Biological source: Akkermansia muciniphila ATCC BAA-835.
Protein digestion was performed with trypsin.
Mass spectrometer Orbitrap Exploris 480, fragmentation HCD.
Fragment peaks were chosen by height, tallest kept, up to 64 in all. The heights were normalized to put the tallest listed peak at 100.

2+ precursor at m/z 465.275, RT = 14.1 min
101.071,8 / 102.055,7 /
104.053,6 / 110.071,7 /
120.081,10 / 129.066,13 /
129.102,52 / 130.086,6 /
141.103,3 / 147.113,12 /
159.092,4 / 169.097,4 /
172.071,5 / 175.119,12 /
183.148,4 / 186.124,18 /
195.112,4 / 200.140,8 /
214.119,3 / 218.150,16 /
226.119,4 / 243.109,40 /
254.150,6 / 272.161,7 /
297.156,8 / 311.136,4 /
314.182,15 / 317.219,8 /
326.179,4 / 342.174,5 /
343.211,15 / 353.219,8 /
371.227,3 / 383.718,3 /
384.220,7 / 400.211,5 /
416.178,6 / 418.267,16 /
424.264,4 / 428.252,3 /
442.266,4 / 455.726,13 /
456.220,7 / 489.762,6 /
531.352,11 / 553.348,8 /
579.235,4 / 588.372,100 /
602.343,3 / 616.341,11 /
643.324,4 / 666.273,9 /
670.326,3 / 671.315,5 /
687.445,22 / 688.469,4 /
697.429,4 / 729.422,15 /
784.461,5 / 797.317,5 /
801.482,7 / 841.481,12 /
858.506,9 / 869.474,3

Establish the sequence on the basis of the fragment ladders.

Precursor at m/z 465.275 and 2+, hence neutral mass 928.535 Da.

With water plus a proton (19.018) as the starting point, the y ladder from the C-terminus reads:
y1 147.113: +128.095 = K
y2 218.150: +71.037 = A
y3 317.219: +99.069 = V
y4 418.267: +101.048 = T
y5 531.352: +113.085 = L/I
y6 588.372: +57.020 = G
y7 687.445: +99.073 = V
y8 801.482: +114.037 = N
y9 858.506: +57.024 = G
Mass difference, last y ion to MH+: 71.04 = A

The b-ion series, read from the N-terminus, with a start of 1.007 (one proton):
b 129.066: +128.059 = tentatively Q, or A + G, order unknown
b 243.109: +114.043 = N
b 342.174: +99.065 = V

The matched peptide is AGNVGLTVAK, calculated mass 928.534 Da. The masses do not tell L from I, so that choice is not read from the ladders.

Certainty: 0.99
Peak assignments: 147.11 = y1 +K, 218.15 = y2 +A, 317.22 = y3 +V, 418.27 = y4 +T, 531.35 = y5 +L, 588.37 = y6 +G, 687.45 = y7 +V, 801.48 = y8 +N, 858.51 = y9 +G, 129.07 = b2 +AG, 243.11 = b3 +N, 342.17 = b4 +V, 129.10 = y1-H2O, 130.09 = y1-NH3, 200.14 = y2-H2O, 784.46 = y8-NH3, 841.48 = y9-NH3, 101.07 = a2, 314.18 = a4, 172.07 = int GN, 186.12 = int NV-CO, 214.12 = int NV, 254.15 = int GLT-H2O, 272.16 = int GLT, 371.23 = int VGLT